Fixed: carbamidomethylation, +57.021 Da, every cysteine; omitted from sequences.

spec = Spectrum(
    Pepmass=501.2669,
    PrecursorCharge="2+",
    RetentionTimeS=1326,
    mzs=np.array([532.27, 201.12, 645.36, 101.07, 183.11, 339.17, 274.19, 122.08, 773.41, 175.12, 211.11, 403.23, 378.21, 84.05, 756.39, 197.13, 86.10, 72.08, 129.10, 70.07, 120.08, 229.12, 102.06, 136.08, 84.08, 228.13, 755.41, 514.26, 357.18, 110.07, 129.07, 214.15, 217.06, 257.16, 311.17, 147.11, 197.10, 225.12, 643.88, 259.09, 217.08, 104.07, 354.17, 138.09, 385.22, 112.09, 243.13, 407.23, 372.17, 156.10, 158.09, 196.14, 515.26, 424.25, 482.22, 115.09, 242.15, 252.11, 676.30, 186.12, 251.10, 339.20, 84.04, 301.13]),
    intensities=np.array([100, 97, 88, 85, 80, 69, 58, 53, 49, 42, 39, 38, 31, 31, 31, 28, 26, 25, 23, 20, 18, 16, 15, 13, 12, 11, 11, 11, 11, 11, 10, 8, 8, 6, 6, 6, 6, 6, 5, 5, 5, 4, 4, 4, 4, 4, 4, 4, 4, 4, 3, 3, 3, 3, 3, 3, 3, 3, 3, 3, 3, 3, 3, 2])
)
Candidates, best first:
1. EVQIEEVR: very strong, 99%
PTMs: none
Precursor mass error: +0.3 ppm
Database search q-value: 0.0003
Protein: Interleukin enhancer-binding factor 2 (ILF2, Q12905)
Residues: 96-103
Protein's organism: Homo sapiens
Neutral mass: 1000.519 Da
Peptide ends: one end was not made by the enzyme
Order taken from the database: E1-V2
Assignments: y1+ 175.12 | y2+ 274.19 | y3+ 403.23 | y4+ 532.27 | y5+ 645.36 | y6+ 773.41 | b2+ 229.12 | b3+ 357.18 | y1-NH3+ 158.09 | y2-NH3+ 257.16 | y3-H2O+ 385.22 | y4-H2O+ 514.26 | y6-H2O+ 755.41 | y6-NH3+ 756.39 | y6-H2O++ 378.21 | b2-H2O+ 211.11 | b3-H2O+ 339.17 | a1+ 102.06 | a2+ 201.12 | internal QI-CO 214.15 | internal IE-H2O 225.12 | internal VQ 228.13 | internal QI 242.15 | internal IE 243.13 | internal EE 259.09 | internal IEE-H2O 354.17 | internal IEE 372.17 | immonium V 72.08 | immonium E-H2O 84.05 | immonium L/I 86.10 | immonium Q 101.07 | immonium R-NH3 112.09

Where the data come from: In terms of species, the sample is from Homo sapiens. Enzymatic digestion was performed using trypsin.